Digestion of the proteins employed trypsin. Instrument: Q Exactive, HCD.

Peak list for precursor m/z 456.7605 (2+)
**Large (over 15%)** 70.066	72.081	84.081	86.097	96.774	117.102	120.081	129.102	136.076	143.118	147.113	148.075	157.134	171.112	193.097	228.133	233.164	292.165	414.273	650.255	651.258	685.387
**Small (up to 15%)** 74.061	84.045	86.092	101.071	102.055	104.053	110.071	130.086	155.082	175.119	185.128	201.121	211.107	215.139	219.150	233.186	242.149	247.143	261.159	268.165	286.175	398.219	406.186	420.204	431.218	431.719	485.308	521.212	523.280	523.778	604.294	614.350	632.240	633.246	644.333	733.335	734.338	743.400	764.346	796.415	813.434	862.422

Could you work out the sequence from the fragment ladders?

Charge 2+ and m/z 456.7605 put the neutral mass of the precursor at 911.506 Da.

In the y series, reading runs from the C-terminus and begins at water plus a proton (19.018):
y1 147.113: +128.095 = K
y ion 414.273: +267.160 = a gap, left open
y ion 485.308: +71.035 = A
y ion 614.350: +129.042 = E
y ion 685.387: +71.037 = A
y ion 813.434: +128.047 = Q
Delta mass, final y ion to intact peptide (MH+): 99.08 = V

What the steps support is VQAEA[267.160 Da]K; they leave the rest open.

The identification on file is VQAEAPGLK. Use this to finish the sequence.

267.160 = PGL (calculated 267.158)
The whole peptide comes to 911.508 Da, against 911.506 measured.

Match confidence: confident
Assignments: 70.066 is immonium P, 72.081 is immonium V, 84.045 is immonium E-H2O, 84.081 is immonium K-NH3, 86.097 is immonium L/I, 101.071 is immonium Q, 102.055 is immonium E, 129.102 is y_1-H2O, 130.086 is y_1-NH3, 147.113 is y_1, 211.107 is b_2-NH3, 228.133 is b_2, 268.165 is int PGL, 398.219 is y_8-H2O(2+), 414.273 is y_4, 485.308 is y_5, 614.350 is y_6, 685.387 is y_7, 796.415 is y_8-NH3, 813.434 is y_8